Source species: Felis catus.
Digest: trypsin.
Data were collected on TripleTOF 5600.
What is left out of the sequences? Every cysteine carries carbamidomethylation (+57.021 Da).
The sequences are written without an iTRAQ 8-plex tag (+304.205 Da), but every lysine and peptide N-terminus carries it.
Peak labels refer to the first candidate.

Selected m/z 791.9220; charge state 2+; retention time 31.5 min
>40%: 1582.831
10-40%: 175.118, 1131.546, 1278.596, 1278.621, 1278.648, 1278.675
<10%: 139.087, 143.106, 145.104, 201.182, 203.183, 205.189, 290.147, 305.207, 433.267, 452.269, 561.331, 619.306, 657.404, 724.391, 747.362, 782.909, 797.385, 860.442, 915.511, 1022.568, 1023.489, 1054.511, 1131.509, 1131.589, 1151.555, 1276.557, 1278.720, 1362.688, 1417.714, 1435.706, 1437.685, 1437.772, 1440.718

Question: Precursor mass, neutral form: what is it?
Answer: Take the m/z, subtract 1.00728, multiply what remains by 2, and you get 1581.829 Da.

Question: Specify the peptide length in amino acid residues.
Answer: 10 amino acid residues.

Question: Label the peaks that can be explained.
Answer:
175.118  y1
452.269  b1
657.404  y5
782.909  precursor-18^2+
797.385  b4
1054.511  b6
1131.546  y9
1278.621  b8-17
1582.831  precursor

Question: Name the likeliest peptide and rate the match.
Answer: FSEEEQLQLR
ID confidence: confident

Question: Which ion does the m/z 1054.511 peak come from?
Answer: Ion: b6. m/z: 1054.511. Corresponds to the first 6 residues (FSEEEQ), charge 1+.